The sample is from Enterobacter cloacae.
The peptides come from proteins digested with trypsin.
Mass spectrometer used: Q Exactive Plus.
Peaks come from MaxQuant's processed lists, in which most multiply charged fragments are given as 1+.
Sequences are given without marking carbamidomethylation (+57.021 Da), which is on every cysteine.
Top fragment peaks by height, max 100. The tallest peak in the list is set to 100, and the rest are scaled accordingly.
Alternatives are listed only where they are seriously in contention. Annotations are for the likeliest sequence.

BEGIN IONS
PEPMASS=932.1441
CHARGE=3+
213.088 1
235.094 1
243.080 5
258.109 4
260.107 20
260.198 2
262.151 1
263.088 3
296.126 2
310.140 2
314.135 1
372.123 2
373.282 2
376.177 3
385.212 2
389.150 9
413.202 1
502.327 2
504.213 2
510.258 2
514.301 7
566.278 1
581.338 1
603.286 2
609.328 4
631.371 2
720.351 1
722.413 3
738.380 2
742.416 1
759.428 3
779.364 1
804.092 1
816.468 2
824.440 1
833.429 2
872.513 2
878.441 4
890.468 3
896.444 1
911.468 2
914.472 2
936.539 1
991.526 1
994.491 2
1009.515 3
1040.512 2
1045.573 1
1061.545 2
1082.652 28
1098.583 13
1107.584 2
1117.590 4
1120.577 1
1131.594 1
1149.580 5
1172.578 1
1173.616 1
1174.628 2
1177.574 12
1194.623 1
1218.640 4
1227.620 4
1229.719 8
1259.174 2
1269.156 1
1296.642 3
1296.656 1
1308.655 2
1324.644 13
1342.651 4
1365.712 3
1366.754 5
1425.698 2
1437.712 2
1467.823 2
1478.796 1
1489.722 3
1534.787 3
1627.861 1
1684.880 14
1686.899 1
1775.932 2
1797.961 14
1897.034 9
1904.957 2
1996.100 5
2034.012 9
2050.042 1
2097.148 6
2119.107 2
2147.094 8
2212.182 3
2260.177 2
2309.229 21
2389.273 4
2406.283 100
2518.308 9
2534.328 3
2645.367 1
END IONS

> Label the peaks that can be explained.
260.198 [y2], 373.282 [y3], 502.327 [y4], 631.371 [y5], 759.428 [y6], 872.513 [y7], 1082.652 [y9], 1229.719 [y10], 1467.823 [y12], 1627.861 [y13], 1684.880 [y14], 1797.961 [y15], 1897.034 [y16], 1996.100 [y17], 2097.148 [y18], 2212.182 [y19], 2309.229 [y20], 2406.283 [y21], 260.107 [b2], 389.150 [b3], 2389.273 [y21-NH3], 2518.308 [y22-NH3], 2645.367 [y23-H2O], 243.080 [b2-NH3], 372.123 [b3-NH3], 213.088 [internal-PD], 258.109 [internal-QE], 296.126 [internal-PDT-H2O], 310.140 [internal-PPD], 314.135 [internal-PDT], 413.202 [internal-PDTV], 510.258 [internal-PPDTV], 609.328 [internal-PPDTVV]

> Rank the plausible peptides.
MQEPPDTVVLGCTHFPLLQEELLK
Estimated confidence: 0.99

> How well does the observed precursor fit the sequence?
The m/z should be 932.1433 in theory, so the error is +0.8 ppm.

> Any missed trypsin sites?
It has none.

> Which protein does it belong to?
Glutamate racemase (murI, A0ABD0BIX1), residues 193 to 216.